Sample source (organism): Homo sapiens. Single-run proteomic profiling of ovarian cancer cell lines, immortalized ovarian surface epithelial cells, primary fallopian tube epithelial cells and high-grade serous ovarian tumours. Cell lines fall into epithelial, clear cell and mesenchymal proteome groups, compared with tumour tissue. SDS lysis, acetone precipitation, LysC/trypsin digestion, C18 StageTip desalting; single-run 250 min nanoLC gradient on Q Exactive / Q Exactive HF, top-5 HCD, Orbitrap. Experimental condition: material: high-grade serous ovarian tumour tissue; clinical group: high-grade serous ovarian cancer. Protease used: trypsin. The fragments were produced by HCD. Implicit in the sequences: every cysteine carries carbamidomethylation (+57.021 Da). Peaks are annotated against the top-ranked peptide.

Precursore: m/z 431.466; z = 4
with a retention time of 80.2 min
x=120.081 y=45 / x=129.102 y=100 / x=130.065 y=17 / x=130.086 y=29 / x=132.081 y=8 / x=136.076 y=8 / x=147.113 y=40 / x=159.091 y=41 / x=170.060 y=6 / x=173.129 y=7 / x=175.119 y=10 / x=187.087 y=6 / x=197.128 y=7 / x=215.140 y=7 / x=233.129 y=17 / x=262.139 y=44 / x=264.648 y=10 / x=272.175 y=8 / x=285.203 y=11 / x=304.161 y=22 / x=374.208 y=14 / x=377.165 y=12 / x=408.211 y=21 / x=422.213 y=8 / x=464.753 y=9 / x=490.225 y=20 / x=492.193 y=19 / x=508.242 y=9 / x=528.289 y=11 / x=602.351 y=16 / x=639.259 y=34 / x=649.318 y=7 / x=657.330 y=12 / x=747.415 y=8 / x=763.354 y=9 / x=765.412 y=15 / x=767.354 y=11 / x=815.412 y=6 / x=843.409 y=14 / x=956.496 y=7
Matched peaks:
imm(F): 120.081
y1-H2O: 129.102
y1-NH3: 130.086
y1: 147.113
imm(W): 159.091
y2: 262.139
b4²⁺: 264.648
b2: 285.203
y3: 377.165
b6²⁺: 422.213
y4: 492.193
b4: 528.289
y5: 639.259
b5: 657.330
y6: 767.354
a6: 815.412
b6: 843.409
b7: 956.496
What it could be:
* RKQDEWIKFDDDK, probability 99%
PTMs: none
Theoretical neutral mass: 1721.8373 Da
Bonds covered: 10 of 12
From protein: Ubiquitin carboxyl-terminal hydrolase 14 (USP14, P54578)
Protein positions: 442-454
Protein's organism: Homo sapiens
Stretches of unproven order: R1-K2, Q3-D4